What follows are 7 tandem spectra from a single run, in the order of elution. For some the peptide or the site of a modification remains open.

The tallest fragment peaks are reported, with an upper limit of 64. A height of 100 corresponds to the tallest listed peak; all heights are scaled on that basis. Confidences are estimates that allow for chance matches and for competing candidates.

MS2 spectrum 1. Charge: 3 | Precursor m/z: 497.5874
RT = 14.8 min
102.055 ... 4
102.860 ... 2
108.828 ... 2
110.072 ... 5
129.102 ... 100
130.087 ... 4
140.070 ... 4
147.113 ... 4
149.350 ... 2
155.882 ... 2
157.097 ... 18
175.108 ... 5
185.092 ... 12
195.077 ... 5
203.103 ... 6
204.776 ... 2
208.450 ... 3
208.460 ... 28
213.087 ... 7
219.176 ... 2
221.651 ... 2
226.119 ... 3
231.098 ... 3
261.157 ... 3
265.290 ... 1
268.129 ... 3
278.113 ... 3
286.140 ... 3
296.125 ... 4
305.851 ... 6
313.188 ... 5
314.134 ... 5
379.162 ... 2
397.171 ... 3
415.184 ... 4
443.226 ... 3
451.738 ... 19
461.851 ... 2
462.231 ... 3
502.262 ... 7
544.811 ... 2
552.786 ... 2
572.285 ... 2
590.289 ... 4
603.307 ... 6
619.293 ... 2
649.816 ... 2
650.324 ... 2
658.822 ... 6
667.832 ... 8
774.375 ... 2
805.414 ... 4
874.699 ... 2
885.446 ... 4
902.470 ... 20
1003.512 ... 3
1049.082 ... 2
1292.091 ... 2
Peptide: GVETTTPSKQSNNK - 99%
Explained intensity: 71% | Bonds covered: 10 of 13 | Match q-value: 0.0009 | Cleavage: one end was not made by the enzyme | Stretches of unproven order: G1-V2, S8-K9, S11-N12
Labelled peaks:
102.055 ... 4 (imm(E))
102.860 ... 2 (?)
108.828 ... 2 (?)
110.072 ... 5 (?)
129.102 ... 100 (a2)
130.087 ... 4 (y1-NH3)
140.070 ... 4 (?)
147.113 ... 4 (y1)
149.350 ... 2 (?)
155.882 ... 2 (?)
157.097 ... 18 (b2)
175.108 ... 5 (int(TT-CO))
185.092 ... 12 (int(PS))
195.077 ... 5 (?)
203.103 ... 6 (int(TT))
204.776 ... 2 (?)
208.450 ... 3 (?)
208.460 ... 28 (?)
213.087 ... 7 (int(ET-H2O))
219.176 ... 2 (?)
221.651 ... 2 (?)
226.119 ... 3 (?)
231.098 ... 3 (int(ET))
261.157 ... 3 (y2)
265.290 ... 1 (?)
268.129 ... 3 (b3-H2O)
278.113 ... 3 (?)
286.140 ... 3 (b3)
296.125 ... 4 (?)
305.851 ... 6 (?)
313.188 ... 5 (int(PSK))
314.134 ... 5 (?)
379.162 ... 2 (?)
397.171 ... 3 (?)
415.184 ... 4 (?)
443.226 ... 3 (y8-NH3²⁺)
451.738 ... 19 (y8²⁺)
461.851 ... 2 (?)
462.231 ... 3 (y4)
502.262 ... 7 (y9²⁺)
544.811 ... 2 (?)
552.786 ... 2 (y10²⁺)
572.285 ... 2 (?)
590.289 ... 4 (y5)
603.307 ... 6 (y11²⁺)
619.293 ... 2 (?)
649.816 ... 2 (?)
650.324 ... 2 (?)
658.822 ... 6 (y12-H2O²⁺)
667.832 ... 8 (y12²⁺)
774.375 ... 2 (?)
805.414 ... 4 (y7)
874.699 ... 2 (?)
885.446 ... 4 (y8-NH3)
902.470 ... 20 (y8)
1003.512 ... 3 (y9)
1049.082 ... 2 (?)
1292.091 ... 2 (?)

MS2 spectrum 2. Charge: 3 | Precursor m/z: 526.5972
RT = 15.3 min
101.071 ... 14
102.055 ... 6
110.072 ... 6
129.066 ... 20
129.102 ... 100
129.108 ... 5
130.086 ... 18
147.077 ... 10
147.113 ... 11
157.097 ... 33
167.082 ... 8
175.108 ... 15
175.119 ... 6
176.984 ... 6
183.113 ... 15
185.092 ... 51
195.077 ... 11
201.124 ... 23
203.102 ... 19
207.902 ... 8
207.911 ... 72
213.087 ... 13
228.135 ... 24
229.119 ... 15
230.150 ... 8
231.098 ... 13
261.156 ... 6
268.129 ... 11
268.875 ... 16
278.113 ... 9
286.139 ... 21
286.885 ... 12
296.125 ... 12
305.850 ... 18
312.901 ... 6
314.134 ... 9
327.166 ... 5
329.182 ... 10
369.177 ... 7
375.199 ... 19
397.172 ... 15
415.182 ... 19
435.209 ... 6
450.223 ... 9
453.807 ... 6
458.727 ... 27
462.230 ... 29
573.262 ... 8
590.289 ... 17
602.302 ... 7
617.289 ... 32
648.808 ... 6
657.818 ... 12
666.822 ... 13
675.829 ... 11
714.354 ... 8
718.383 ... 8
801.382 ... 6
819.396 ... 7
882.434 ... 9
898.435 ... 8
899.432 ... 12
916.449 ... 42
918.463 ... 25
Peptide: AGVETTTP[Oxidation]SKQSNNK - 75% / another sequence or form - 25%
Labelled peaks:
101.071 ... 14 (a2)
102.055 ... 6 (imm(E))
110.072 ... 6 (?)
129.066 ... 20 (b2)
129.102 ... 100 (y1-H2O)
129.108 ... 5 (?)
130.086 ... 18 (y1-NH3)
147.077 ... 10 (?)
147.113 ... 11 (y1)
157.097 ... 33 (?)
167.082 ... 8 (?)
175.108 ... 15 (?)
175.119 ... 6 (?)
176.984 ... 6 (?)
183.113 ... 15 (?)
185.092 ... 51 (?)
195.077 ... 11 (?)
201.124 ... 23 (?)
203.102 ... 19 (?)
207.902 ... 8 (?)
207.911 ... 72 (?)
213.087 ... 13 (?)
228.135 ... 24 (b3)
229.119 ... 15 (?)
230.150 ... 8 (?)
231.098 ... 13 (?)
261.156 ... 6 (y2)
268.129 ... 11 (int(GVE-H2O))
268.875 ... 16 (?)
278.113 ... 9 (?)
286.139 ... 21 (int(GVE))
286.885 ... 12 (?)
296.125 ... 12 (?)
305.850 ... 18 (?)
312.901 ... 6 (?)
314.134 ... 9 (?)
327.166 ... 5 (?)
329.182 ... 10 (int(P[Oxidation]SK))
369.177 ... 7 (?)
375.199 ... 19 (y3)
397.172 ... 15 (?)
415.182 ... 19 (?)
435.209 ... 6 (?)
450.223 ... 9 (?)
453.807 ... 6 (?)
458.727 ... 27 (?)
462.230 ... 29 (y4)
573.262 ... 8 (y5-NH3)
590.289 ... 17 (y5)
602.302 ... 7 (b12²⁺)
617.289 ... 32 (?)
648.808 ... 6 (?)
657.818 ... 12 (?)
666.822 ... 13 (y12-H2O²⁺)
675.829 ... 11 (y12²⁺)
714.354 ... 8 (?)
718.383 ... 8 (y6)
801.382 ... 6 (?)
819.396 ... 7 (?)
882.434 ... 9 (?)
898.435 ... 8 (?)
899.432 ... 12 (?)
916.449 ... 42 (?)
918.463 ... 25 (y8)

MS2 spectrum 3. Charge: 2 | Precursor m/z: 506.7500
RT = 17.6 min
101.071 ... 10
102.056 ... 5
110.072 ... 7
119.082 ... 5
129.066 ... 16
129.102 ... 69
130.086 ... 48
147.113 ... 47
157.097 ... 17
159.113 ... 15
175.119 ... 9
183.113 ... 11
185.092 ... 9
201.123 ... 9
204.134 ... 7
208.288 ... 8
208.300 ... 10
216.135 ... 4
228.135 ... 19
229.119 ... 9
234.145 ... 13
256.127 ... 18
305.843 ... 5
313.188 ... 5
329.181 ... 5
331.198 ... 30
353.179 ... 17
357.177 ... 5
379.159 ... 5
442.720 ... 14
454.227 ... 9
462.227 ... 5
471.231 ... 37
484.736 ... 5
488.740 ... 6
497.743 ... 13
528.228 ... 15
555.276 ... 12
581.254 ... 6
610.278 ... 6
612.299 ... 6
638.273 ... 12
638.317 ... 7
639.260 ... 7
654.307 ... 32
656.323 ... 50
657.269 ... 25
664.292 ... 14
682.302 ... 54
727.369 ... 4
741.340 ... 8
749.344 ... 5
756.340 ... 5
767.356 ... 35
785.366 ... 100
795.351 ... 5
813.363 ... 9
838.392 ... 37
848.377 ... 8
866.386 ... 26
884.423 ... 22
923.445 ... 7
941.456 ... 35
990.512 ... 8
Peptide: unidentified

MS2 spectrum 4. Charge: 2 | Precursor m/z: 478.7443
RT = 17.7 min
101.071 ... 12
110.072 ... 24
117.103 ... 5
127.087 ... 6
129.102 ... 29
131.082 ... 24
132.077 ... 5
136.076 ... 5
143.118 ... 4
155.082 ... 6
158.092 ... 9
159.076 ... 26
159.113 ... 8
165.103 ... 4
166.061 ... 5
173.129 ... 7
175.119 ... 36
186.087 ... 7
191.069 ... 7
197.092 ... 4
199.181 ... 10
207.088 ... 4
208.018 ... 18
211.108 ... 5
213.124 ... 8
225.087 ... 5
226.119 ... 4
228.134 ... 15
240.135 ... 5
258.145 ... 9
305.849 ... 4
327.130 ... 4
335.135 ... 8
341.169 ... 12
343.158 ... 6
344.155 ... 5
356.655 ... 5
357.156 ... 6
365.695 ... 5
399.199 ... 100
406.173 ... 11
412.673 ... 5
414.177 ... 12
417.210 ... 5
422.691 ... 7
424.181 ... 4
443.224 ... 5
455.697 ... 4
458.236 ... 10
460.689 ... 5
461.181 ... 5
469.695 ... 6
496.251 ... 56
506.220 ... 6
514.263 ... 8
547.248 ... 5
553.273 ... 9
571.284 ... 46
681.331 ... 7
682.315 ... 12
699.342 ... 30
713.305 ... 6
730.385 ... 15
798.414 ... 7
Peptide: SAVQGPP[Oxidation]ER - 65% / SAVQGP[Oxidation]PER - 5% / another sequence or form - 30%
The peaks do not settle the modification site.
Labelled peaks, taking the likeliest candidate:
101.071 ... 12 (imm(Q))
110.072 ... 24 (?)
117.103 ... 5 (?)
127.087 ... 6 (int(GP-CO))
129.102 ... 29 (?)
131.082 ... 24 (a2)
132.077 ... 5 (?)
136.076 ... 5 (?)
143.118 ... 4 (?)
155.082 ... 6 (int(GP))
158.092 ... 9 (y1-NH3)
159.076 ... 26 (b2)
159.113 ... 8 (?)
165.103 ... 4 (?)
166.061 ... 5 (?)
173.129 ... 7 (?)
175.119 ... 36 (y1)
186.087 ... 7 (int(QG))
191.069 ... 7 (?)
197.092 ... 4 (?)
199.181 ... 10 (?)
207.088 ... 4 (?)
208.018 ... 18 (?)
211.108 ... 5 (int(PP[Oxidation]))
213.124 ... 8 (?)
225.087 ... 5 (?)
226.119 ... 4 (?)
228.134 ... 15 (int(VQ))
240.135 ... 5 (b3-H2O)
258.145 ... 9 (b3)
305.849 ... 4 (?)
327.130 ... 4 (?)
335.135 ... 8 (?)
341.169 ... 12 (y6-H2O²⁺)
343.158 ... 6 (?)
344.155 ... 5 (?)
356.655 ... 5 (?)
357.156 ... 6 (?)
365.695 ... 5 (?)
399.199 ... 100 (y3-H2O)
406.173 ... 11 (?)
412.673 ... 5 (?)
414.177 ... 12 (?)
417.210 ... 5 (y3)
422.691 ... 7 (?)
424.181 ... 4 (?)
443.224 ... 5 (b5)
455.697 ... 4 (?)
458.236 ... 10 (?)
460.689 ... 5 (?)
461.181 ... 5 (?)
469.695 ... 6 (?)
496.251 ... 56 (y4-H2O)
506.220 ... 6 (?)
514.263 ... 8 (y4)
547.248 ... 5 (?)
553.273 ... 9 (y5-H2O)
571.284 ... 46 (y5)
681.331 ... 7 (y6-H2O)
682.315 ... 12 (y6-NH3)
699.342 ... 30 (y6)
713.305 ... 6 (?)
730.385 ... 15 (?)
798.414 ... 7 (y7)

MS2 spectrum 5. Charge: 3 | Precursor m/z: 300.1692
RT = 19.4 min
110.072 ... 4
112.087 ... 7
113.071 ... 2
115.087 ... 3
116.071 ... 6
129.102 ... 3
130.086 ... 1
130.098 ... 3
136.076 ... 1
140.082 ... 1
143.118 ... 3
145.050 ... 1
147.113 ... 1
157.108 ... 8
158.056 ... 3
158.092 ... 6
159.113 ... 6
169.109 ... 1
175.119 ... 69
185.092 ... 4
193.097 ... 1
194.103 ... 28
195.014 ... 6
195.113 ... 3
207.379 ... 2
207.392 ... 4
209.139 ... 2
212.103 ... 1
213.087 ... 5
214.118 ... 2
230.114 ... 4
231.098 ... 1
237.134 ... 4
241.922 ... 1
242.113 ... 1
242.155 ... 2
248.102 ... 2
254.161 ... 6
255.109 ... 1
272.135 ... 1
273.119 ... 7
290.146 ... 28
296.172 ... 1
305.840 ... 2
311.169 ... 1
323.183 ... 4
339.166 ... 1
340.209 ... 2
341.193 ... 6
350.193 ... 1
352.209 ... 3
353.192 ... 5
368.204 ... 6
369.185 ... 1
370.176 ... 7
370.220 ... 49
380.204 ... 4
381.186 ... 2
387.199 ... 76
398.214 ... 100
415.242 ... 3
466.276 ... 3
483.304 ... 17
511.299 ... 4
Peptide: RPSGIPDR selected as M+1 - 99%
Explained intensity: 82% | Bonds covered: 6 of 7 | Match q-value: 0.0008 | Stretches of unproven order: R1-P2
Labelled peaks:
110.072 ... 4 (?)
112.087 ... 7 (imm(R-NH3))
113.071 ... 2 (?)
115.087 ... 3 (?)
116.071 ... 6 (?)
129.102 ... 3 (?)
130.086 ... 1 (?)
130.098 ... 3 (?)
136.076 ... 1 (?)
140.082 ... 1 (?)
143.118 ... 3 (?)
145.050 ... 1 (?)
147.113 ... 1 (?)
157.108 ... 8 (y1-H2O)
158.056 ... 3 (?)
158.092 ... 6 (y1-NH3)
159.113 ... 6 (?)
169.109 ... 1 (?)
175.119 ... 69 (y1)
185.092 ... 4 (int(PS))
193.097 ... 1 (?)
194.103 ... 28 (y3²⁺)
195.014 ... 6 (?)
195.113 ... 3 (?)
207.379 ... 2 (?)
207.392 ... 4 (?)
209.139 ... 2 (?)
212.103 ... 1 (?)
213.087 ... 5 (int(PD))
214.118 ... 2 (?)
230.114 ... 4 (?)
231.098 ... 1 (?)
237.134 ... 4 (b2-NH3)
241.922 ... 1 (?)
242.113 ... 1 (int(PSG))
242.155 ... 2 (?)
248.102 ... 2 (?)
254.161 ... 6 (b2)
255.109 ... 1 (?)
272.135 ... 1 (y2-H2O)
273.119 ... 7 (y2-NH3)
290.146 ... 28 (y2)
296.172 ... 1 (?)
305.840 ... 2 (?)
311.169 ... 1 (?)
323.183 ... 4 (b3-H2O)
339.166 ... 1 (?)
340.209 ... 2 (?)
341.193 ... 6 (b3)
350.193 ... 1 (?)
352.209 ... 3 (?)
353.192 ... 5 (?)
368.204 ... 6 (?)
369.185 ... 1 (y3-H2O)
370.176 ... 7 (y3-NH3)
370.220 ... 49 (a4)
380.204 ... 4 (b4-H2O)
381.186 ... 2 (b4-NH3)
387.199 ... 76 (y3)
398.214 ... 100 (b4)
415.242 ... 3 (?)
466.276 ... 3 (?)
483.304 ... 17 (a5)
511.299 ... 4 (b5)

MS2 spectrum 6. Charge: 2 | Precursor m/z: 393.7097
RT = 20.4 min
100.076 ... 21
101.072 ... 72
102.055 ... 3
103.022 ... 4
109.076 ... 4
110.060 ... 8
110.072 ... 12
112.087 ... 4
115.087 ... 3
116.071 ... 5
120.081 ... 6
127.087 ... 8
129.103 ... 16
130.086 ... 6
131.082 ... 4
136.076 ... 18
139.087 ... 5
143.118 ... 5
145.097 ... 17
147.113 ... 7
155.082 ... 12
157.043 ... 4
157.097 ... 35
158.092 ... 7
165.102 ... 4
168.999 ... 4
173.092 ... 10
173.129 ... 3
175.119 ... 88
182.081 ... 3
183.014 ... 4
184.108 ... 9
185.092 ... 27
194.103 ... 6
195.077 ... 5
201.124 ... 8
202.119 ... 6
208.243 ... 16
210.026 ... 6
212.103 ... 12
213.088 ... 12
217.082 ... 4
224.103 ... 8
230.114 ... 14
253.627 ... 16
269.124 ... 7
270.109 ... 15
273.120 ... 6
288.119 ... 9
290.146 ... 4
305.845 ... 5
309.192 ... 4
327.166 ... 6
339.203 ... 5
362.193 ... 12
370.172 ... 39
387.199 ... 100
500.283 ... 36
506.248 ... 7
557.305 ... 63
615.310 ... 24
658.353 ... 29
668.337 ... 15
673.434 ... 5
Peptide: [Carbamidomethyl]-ATGIPDR - 85% / another sequence or form - 15%
Explained intensity: 56% | Bonds covered: 6 of 6 | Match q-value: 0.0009 | Stretches of unproven order: none
Labelled peaks:
100.076 ... 21 (?)
101.072 ... 72 (a1)
102.055 ... 3 (?)
103.022 ... 4 (?)
109.076 ... 4 (?)
110.060 ... 8 (?)
110.072 ... 12 (?)
112.087 ... 4 (imm(R-NH3))
115.087 ... 3 (?)
116.071 ... 5 (?)
120.081 ... 6 (?)
127.087 ... 8 (?)
129.103 ... 16 (?)
130.086 ... 6 (?)
131.082 ... 4 (?)
136.076 ... 18 (?)
139.087 ... 5 (?)
143.118 ... 5 (?)
145.097 ... 17 (?)
147.113 ... 7 (?)
155.082 ... 12 (?)
157.043 ... 4 (?)
157.097 ... 35 (?)
158.092 ... 7 (y1-NH3)
165.102 ... 4 (?)
168.999 ... 4 (?)
173.092 ... 10 (?)
173.129 ... 3 (?)
175.119 ... 88 (y1)
182.081 ... 3 (?)
183.014 ... 4 (?)
184.108 ... 9 (?)
185.092 ... 27 (int(PD-CO))
194.103 ... 6 (?)
195.077 ... 5 (?)
201.124 ... 8 (?)
202.119 ... 6 (a2)
208.243 ... 16 (?)
210.026 ... 6 (?)
212.103 ... 12 (b2-H2O)
213.088 ... 12 (int(PD))
217.082 ... 4 (?)
224.103 ... 8 (?)
230.114 ... 14 (b2)
253.627 ... 16 (?)
269.124 ... 7 (b3-H2O)
270.109 ... 15 (?)
273.120 ... 6 (y2-NH3)
288.119 ... 9 (?)
290.146 ... 4 (y2)
305.845 ... 5 (?)
309.192 ... 4 (?)
327.166 ... 6 (?)
339.203 ... 5 (?)
362.193 ... 12 (?)
370.172 ... 39 (y3-NH3)
387.199 ... 100 (y3)
500.283 ... 36 (y4)
506.248 ... 7 (?)
557.305 ... 63 (y5)
615.310 ... 24 (?)
658.353 ... 29 (y6)
668.337 ... 15 (?)
673.434 ... 5 (?)

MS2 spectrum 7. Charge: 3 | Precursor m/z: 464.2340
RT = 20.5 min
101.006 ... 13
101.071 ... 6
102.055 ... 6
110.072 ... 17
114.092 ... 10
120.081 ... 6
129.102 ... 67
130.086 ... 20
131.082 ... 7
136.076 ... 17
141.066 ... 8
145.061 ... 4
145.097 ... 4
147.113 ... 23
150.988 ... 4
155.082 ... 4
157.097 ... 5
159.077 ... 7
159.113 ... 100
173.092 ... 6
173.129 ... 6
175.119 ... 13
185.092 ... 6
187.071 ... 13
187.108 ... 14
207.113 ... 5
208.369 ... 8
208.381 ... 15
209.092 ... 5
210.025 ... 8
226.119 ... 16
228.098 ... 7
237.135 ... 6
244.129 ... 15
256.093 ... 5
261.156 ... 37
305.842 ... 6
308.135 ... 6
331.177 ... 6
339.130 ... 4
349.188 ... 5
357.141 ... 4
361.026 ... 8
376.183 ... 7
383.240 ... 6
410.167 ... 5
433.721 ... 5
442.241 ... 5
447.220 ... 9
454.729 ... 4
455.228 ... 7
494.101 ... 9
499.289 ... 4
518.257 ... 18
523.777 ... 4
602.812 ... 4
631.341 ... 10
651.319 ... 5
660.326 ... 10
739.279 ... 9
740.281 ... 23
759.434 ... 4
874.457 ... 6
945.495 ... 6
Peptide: AN[Deamidated]GTTADKIAADNK - 99%
Explained intensity: 38% | Bonds covered: 12 of 13 | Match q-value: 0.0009 | Species: Staphylococcus aureus | Stretches of unproven order: G3-T4
Labelled peaks:
101.006 ... 13 (?)
101.071 ... 6 (?)
102.055 ... 6 (?)
110.072 ... 17 (?)
114.092 ... 10 (?)
120.081 ... 6 (?)
129.102 ... 67 (y1-H2O)
130.086 ... 20 (y1-NH3)
131.082 ... 7 (y2²⁺)
136.076 ... 17 (?)
141.066 ... 8 (?)
145.061 ... 4 (?)
145.097 ... 4 (?)
147.113 ... 23 (y1)
150.988 ... 4 (?)
155.082 ... 4 (?)
157.097 ... 5 (?)
159.077 ... 7 (a2)
159.113 ... 100 (?)
173.092 ... 6 (?)
173.129 ... 6 (?)
175.119 ... 13 (?)
185.092 ... 6 (?)
187.071 ... 13 (b2)
187.108 ... 14 (?)
207.113 ... 5 (?)
208.369 ... 8 (?)
208.381 ... 15 (?)
209.092 ... 5 (?)
210.025 ... 8 (?)
226.119 ... 16 (?)
228.098 ... 7 (?)
237.135 ... 6 (?)
244.129 ... 15 (y2-NH3)
256.093 ... 5 (?)
261.156 ... 37 (y2)
305.842 ... 6 (?)
308.135 ... 6 (?)
331.177 ... 6 (?)
339.130 ... 4 (?)
349.188 ... 5 (?)
357.141 ... 4 (?)
361.026 ... 8 (?)
376.183 ... 7 (y3)
383.240 ... 6 (?)
410.167 ... 5 (?)
433.721 ... 5 (?)
442.241 ... 5 (?)
447.220 ... 9 (y4)
454.729 ... 4 (?)
455.228 ... 7 (?)
494.101 ... 9 (?)
499.289 ... 4 (?)
518.257 ... 18 (y5)
523.777 ... 4 (y10²⁺)
602.812 ... 4 (y12²⁺)
631.341 ... 10 (y6)
651.319 ... 5 (y13-H2O²⁺)
660.326 ... 10 (y13²⁺)
739.279 ... 9 (?)
740.281 ... 23 (?)
759.434 ... 4 (y7)
874.457 ... 6 (y8)
945.495 ... 6 (y9)

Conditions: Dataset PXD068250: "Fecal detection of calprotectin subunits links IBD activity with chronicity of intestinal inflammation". This one is from Homo sapiens. The study examines the configurations (dimers versus heterotetramer) and functions of the calprotectin subunits S100A8 and S100A9 in inflammatory bowel disease. Stool from patients with active IBD was used for co-immunoprecipitation with S100A8 or S100A9 antibodies to define their protein interaction partners, and size-exclusion fractions of stool and recombinant proteins were analysed by LC-MS/MS. Protease for the digest: trypsin. Note that the data were acquired on Orbitrap Eclipse with HCD fragmentation.